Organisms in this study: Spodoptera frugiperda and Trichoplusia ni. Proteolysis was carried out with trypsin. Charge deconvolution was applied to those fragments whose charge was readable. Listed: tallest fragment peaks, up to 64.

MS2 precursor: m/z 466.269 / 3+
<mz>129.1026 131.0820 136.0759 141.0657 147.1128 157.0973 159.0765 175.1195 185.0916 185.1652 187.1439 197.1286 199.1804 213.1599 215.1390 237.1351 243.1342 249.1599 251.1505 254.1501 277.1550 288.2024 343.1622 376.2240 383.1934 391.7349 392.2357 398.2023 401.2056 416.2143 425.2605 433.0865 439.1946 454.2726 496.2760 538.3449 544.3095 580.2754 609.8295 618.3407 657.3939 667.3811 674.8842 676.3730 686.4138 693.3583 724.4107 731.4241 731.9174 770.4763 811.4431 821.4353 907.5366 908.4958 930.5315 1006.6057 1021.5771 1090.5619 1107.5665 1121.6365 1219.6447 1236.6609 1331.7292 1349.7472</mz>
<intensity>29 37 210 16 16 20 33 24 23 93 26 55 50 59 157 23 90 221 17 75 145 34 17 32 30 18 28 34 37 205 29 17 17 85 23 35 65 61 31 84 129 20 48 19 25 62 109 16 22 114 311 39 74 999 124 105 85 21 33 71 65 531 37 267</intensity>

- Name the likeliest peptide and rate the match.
  YLVLPSGELHIR
Probability: 99%

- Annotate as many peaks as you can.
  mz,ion
908.4958,y8
811.4431,y7
249.1599,a2
136.0759,imm. Y
215.1390,internal-EL-CO
277.1550,b2
724.4107,y6
185.1652,internal-LV-CO
243.1342,internal-EL
1021.5771,y9
213.1599,internal-LV
538.3449,y4
288.2024,y2
376.2240,b3
425.2605,y3
175.1195,y1
185.0916,internal-PS
667.3811,y5
157.0973,internal-PS-CO
251.1505,internal-LH

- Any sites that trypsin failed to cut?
  Missed cleavages: none.

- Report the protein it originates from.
  Cell adhesion molecule Dscam2 isoform X1 (LOC118265174, A0A9R0EA21, Spodoptera frugiperda), residues 187 to 198; it is shared, with other genes numbering 2.

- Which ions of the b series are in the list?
  b2 and b3.

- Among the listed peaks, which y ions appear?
  y1, y2, y3, y4, y5, y6, y7, y8 and y9.